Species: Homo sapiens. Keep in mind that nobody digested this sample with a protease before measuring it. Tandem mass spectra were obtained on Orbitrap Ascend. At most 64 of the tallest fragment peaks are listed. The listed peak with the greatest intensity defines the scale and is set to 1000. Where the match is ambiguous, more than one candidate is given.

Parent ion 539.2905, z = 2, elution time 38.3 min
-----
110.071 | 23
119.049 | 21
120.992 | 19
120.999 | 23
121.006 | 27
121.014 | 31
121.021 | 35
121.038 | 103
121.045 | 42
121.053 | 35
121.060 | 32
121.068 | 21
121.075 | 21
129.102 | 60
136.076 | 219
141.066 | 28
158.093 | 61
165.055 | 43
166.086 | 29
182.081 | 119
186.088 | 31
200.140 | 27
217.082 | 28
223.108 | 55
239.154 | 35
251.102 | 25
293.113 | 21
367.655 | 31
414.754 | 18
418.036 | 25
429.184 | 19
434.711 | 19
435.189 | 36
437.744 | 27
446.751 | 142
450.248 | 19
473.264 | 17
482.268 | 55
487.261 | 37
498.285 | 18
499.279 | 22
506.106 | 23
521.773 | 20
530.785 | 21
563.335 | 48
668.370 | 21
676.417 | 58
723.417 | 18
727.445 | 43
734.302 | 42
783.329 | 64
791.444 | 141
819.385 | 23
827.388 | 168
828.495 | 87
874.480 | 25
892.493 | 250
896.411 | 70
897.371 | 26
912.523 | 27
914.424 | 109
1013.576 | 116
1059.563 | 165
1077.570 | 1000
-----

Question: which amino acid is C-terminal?
Methionine [M].

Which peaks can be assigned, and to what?
y3 +RKM[Oxidation]: 450.248
y4 +L: 563.335
y5 +L: 676.417
y6 +D: 791.444
y7 +T: 892.493
y7 2+: 446.751
y8 2+ +A: 482.268
b2 +NA: 186.088
b8: 912.523
y6-CH4SO: 727.445
y7-CH4SO: 828.495
y7-H2O: 874.480
y7-CH4SO 2+: 414.754
y7-H2O 2+: 437.744
y8-H2O 2+: 473.264
a2: 158.093
precursor: 1077.570

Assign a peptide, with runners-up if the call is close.
NATDLLRKM[Oxidation], 0.99

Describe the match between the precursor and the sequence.
The m/z calculates to 539.2897, so the error is +1.5 ppm.

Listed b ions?
b2 and b8.